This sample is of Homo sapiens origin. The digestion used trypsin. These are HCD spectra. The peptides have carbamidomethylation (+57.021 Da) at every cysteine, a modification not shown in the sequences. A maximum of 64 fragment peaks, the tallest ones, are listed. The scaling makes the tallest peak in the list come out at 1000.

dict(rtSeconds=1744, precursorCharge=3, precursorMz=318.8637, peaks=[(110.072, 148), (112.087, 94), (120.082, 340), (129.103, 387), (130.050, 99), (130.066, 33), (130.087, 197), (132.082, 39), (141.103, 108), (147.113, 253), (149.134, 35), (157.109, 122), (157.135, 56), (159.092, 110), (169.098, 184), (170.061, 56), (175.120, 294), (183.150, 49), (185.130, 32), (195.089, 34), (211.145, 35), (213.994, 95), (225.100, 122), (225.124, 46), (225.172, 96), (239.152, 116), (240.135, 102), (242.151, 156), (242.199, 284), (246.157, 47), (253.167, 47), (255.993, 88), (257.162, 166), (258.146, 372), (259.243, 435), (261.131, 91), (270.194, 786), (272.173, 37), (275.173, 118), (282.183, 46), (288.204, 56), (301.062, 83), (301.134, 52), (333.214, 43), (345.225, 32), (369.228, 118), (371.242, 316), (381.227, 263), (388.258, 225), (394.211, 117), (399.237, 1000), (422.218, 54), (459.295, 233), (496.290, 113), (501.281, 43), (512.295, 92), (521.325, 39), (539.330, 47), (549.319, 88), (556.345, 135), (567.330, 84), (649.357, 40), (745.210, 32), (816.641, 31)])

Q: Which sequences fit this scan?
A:
* RLEPAIQK, probability 0.99

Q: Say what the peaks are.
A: 112.087 is imm R-17; 129.103 is y1-18; 130.087 is y1-17; 141.103 is internal-PA-28; 147.113 is y1; 157.135 is internal-AI-28; 169.098 is internal-PA; 185.130 is internal-AI; 240.135 is b4-17^2; 242.151 is internal-IQ; 242.199 is a2; 253.167 is b2-17; 257.162 is y2-18; 258.146 is y2-17; 270.194 is b2; 275.173 is y2; 282.183 is internal-PAI; 371.242 is a3; 381.227 is b3-18; 388.258 is y3; 399.237 is b3; 459.295 is y4; 496.290 is b4; 539.330 is a5; 549.319 is b5-18; 556.345 is y5; 567.330 is b5

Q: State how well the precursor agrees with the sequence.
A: Calculated m/z: 318.8625; error: +3.6 ppm.

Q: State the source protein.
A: Syntaxin-17 (STX17, P56962), residues 12 to 19.

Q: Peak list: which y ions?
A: y1, y2, y3, y4 and y5.

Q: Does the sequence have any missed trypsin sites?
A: It contains 1, located after R1.